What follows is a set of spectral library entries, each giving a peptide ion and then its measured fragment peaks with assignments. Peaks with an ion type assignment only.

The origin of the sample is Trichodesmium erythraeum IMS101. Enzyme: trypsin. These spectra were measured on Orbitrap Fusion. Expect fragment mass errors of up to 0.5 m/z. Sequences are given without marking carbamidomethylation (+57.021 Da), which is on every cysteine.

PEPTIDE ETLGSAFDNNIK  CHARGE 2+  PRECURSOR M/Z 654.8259
147.1 389 y1
203.2 220 a2
213.1 516 b2-H2O
231.1 432 b2
260.2 214 y2
326.2 315 b3-H2O
471.2 269 y4-NH3 or b5-NH3
488.2 463 y4 or b5
603.3 517 y5
750.3 999 y6
751.4 311 y6 iso1
803.3 208 b8-H2O
804.4 279 y7-NH3
821.3 504 y7 or b8
908.3 328 y8
965.4 988 y9
966.5 398 y9 iso1
1078.6 226 y10
Reliability: 0.99

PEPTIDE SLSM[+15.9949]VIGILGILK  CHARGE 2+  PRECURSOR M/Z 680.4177
147.2 184 y1
173.1 925 a2
183.1 136 b2-H2O
201.0 350 b2
260.1 437 y2 or a3
270.1 323 b3-H2O
288.1 178 b3
417.2 246 b4-H2O
430.2 454 y4
435.1 220 b4
543.4 325 y5
713.4 999 y7
714.5 594 y7 iso1
826.6 831 y8
827.5 394 y8 iso1
925.6 541 y9
926.7 370 y9 iso1
Reliability: 0.99

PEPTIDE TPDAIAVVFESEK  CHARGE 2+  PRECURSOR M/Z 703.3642
147.1 143 y1
171.1 293 a2
199.1 247 b2
296.1 123 b3-H2O
314.1 469 b3
345.1 105 y3-H2O
357.2 249 a4
363.1 361 y3
367.2 162 b4-H2O
385.1 511 b4
386.2 140 b4 iso1
470.2 293 a5
492.2 258 y4
498.2 188 b5
551.3 103 b6-H2O
569.2 172 b6
639.2 436 y5
640.3 135 y5 iso1
668.4 109 b7
738.4 482 y6
739.3 193 y6 iso1
837.4 367 y7
838.5 158 y7 iso1
908.4 999 y8
909.4 300 y8 iso1
1021.5 466 y9
1022.5 164 y9 iso1
1092.5 98 y10
1207.6 185 y11
Reliability: 0.99

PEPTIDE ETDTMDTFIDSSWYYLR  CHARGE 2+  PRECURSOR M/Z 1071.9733
175.1 381 y1
288.1 316 y2
328.1 195 b3-H2O
346.0 218 b3
429.1 949 b4-H2O
430.2 246 b4-H2O iso1
447.2 284 b4
451.2 231 y3
560.2 229 b5-H2O
614.3 322 y4
615.3 168 y4 iso1
676.2 170 b6-NH3
887.4 197 y6
974.5 832 y7
1089.5 878 y8
1090.5 690 y8 iso1
1202.5 999 y9
1203.6 717 y9 iso1
1349.6 525 y10
1450.6 321 y11
1451.6 317 y11 iso1
1565.6 198 y12
Reliability: 0.99